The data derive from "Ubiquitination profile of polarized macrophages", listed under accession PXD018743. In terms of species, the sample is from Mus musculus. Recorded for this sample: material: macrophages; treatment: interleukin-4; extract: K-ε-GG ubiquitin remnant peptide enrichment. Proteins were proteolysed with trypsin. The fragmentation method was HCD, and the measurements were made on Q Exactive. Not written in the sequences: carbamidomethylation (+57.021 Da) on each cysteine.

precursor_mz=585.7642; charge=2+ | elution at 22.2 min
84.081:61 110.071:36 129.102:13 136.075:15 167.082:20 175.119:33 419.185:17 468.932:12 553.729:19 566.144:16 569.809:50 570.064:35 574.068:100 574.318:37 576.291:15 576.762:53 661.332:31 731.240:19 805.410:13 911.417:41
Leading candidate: QMSYK[GG]EDR (99%)
Modifications: a diglycine remnant of ubiquitin on K5 | Chemical formula: C47H75N15O18S | Calculated mass: 1169.5135 Da | Mass error: +0.3 ppm | Matched intensity: 30% | Bonds covered: 4 of 7 | Protein match: Paired amphipathic helix protein Sin3b (Sin3b, Q62141) | Location: 135-142 | Protein's organism: Mus musculus | Neutral mass: 1169.514 Da | Order taken from the database: Q1-M2, S3-Y4, E6-D7
Annotated peaks: 136.075 [Imm-Y], 175.119 [y1], 419.185 [y3], 576.762 [parent-H2O²⁺], 661.332 [y4], 911.417 [y6]